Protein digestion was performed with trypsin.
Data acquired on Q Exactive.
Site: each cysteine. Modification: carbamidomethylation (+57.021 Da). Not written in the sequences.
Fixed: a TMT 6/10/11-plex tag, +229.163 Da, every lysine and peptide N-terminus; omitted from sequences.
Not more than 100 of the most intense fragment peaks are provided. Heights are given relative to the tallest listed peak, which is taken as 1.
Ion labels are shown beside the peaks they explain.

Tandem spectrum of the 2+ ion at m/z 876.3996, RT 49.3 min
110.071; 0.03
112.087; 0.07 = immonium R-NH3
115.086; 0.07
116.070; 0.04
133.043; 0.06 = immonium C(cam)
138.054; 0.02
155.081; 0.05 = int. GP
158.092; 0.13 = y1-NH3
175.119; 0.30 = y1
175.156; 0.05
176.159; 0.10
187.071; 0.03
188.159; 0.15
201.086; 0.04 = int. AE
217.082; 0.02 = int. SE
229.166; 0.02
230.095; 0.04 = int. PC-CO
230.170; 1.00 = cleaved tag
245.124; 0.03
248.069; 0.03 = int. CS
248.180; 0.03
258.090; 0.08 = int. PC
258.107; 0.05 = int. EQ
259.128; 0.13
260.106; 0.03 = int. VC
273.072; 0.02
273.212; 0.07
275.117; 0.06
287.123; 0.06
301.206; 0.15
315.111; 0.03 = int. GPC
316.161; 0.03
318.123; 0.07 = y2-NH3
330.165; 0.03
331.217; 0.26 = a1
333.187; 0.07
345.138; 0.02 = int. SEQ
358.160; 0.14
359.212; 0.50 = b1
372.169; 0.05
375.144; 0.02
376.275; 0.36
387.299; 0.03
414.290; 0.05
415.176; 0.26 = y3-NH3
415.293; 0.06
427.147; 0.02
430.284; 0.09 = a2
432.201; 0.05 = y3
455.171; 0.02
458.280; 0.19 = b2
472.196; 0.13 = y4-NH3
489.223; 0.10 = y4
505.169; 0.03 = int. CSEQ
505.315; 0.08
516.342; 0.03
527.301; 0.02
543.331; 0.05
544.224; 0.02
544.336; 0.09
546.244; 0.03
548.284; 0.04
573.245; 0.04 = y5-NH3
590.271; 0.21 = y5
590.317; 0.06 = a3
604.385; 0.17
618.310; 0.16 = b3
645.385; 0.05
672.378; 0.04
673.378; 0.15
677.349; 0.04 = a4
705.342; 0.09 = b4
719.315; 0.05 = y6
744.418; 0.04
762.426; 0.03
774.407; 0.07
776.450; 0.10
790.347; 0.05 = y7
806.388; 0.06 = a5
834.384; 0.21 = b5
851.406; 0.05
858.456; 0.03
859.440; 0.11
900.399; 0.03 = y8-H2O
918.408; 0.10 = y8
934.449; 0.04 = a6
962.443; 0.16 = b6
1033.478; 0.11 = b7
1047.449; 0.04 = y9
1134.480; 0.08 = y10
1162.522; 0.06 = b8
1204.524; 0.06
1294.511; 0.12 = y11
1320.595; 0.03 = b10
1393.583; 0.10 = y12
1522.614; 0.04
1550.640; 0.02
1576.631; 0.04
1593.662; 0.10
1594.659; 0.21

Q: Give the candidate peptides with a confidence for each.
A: EVCSEQAETGPCR
Reliability: secure

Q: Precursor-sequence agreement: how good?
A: Theoretical m/z 876.3981; mass error +1.7 ppm.

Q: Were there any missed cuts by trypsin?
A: None.

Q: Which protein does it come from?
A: Amyloid-beta precursor protein (APP, P05067), residues 289 to 301.